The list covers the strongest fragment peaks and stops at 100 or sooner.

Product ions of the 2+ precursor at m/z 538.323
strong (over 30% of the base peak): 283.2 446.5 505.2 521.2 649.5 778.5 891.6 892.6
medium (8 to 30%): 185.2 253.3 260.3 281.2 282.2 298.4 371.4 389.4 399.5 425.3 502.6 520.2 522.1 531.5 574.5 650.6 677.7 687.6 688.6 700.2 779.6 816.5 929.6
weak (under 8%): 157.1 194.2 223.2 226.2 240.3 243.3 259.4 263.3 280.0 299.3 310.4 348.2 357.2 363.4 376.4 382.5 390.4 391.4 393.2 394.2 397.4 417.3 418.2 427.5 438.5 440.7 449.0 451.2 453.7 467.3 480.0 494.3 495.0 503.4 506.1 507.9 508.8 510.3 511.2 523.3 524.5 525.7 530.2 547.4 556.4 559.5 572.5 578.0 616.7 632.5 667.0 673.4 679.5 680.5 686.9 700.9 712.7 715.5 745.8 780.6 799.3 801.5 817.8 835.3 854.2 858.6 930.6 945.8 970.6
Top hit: ALLEFIELK
Assignment confidence: 0.99
Next best: none close
Formula: C52H86N10O14 | Calculated mass: 1074.6325 Da | Share of listed intensity explained: 46% | Bonds covered: 7 of 8 | Measured neutral mass: 1074.631 Da
Marked peaks: 260.3 (y2) | 389.4 (y3) | 502.6 (y4) | 649.5 (y5) | 778.5 (y6) | 891.6 (y7) | 446.5 (y7²⁺) | 185.2 (b2) | 298.4 (b3) | 427.5 (b4) | 574.5 (b5) | 687.6 (b6) | 816.5 (b7) | 929.6 (b8) | 371.4 (y3-H2O) | 556.4 (b5-H2O) | 390.4 (y3 iso1) | 650.6 (y5 iso1) | 779.6 (y6 iso1) | 892.6 (y7 iso1) | 930.6 (b8 iso1)

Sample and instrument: The study covers Bathymodiolus thermophilus and Bathymodiolus azoricus. Experimental condition: material: gill tissue. Proteolysis was carried out with trypsin. Fragment masses are of low resolution, good to about 0.5 m/z.